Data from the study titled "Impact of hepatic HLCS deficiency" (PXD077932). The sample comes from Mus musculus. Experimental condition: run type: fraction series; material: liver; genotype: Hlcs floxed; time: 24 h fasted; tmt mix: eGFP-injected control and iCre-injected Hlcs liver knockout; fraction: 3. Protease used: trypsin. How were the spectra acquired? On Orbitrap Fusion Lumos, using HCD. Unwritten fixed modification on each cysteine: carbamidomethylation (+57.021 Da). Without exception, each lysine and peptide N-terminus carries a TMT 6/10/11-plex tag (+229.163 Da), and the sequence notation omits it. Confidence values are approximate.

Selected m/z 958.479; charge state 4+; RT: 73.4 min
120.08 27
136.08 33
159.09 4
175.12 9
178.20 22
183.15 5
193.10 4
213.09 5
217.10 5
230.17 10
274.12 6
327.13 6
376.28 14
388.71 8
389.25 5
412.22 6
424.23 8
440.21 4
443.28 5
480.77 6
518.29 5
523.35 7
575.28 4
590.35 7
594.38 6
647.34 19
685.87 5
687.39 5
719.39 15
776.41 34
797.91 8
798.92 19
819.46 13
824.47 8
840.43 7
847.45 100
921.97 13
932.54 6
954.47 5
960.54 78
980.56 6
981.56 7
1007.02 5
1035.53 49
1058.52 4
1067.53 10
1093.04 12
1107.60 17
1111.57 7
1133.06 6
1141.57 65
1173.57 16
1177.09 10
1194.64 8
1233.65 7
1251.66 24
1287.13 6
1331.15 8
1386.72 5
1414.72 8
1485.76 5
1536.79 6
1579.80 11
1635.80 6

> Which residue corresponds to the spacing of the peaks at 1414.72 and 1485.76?
The interval measures 71.04 and matches alanine (A), residue mass 71.04.

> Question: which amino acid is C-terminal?
R, arginine.

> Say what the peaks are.
m/z 175.12: y1
m/z 389.25: y3
m/z 518.29: y4
m/z 647.34: y5
m/z 685.87: y11++
m/z 798.92: y13++
m/z 1067.53: y18++
m/z 1173.57: y20++
m/z 443.28: b2
m/z 590.35: b3
m/z 719.39: b4
m/z 776.41: b5
m/z 847.45: b6
m/z 960.54: b7
m/z 1107.60: b8
m/z 1194.64: b9
m/z 1251.66: b10
m/z 1414.72: b11
m/z 1485.76: b12
m/z 1111.57: y9-NH3
m/z 1579.80: y13-NH3
m/z 1035.53: y18-CH4SO++
m/z 1058.52: y18-H2O++
m/z 1141.57: y20-CH4SO++
m/z 1233.65: b10-H2O
m/z 819.46: a6
m/z 932.54: a7
m/z 1386.72: a11
m/z 213.09: int. PD
m/z 327.13: int. PDGG
m/z 440.21: int. PDGGL
m/z 120.08: Imm-F
m/z 136.08: Imm-Y
m/z 230.17: tag ion

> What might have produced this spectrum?
VNFEGALFSGYAPDGGLYM[Oxidation]PEELPRLDEETLR [0.99]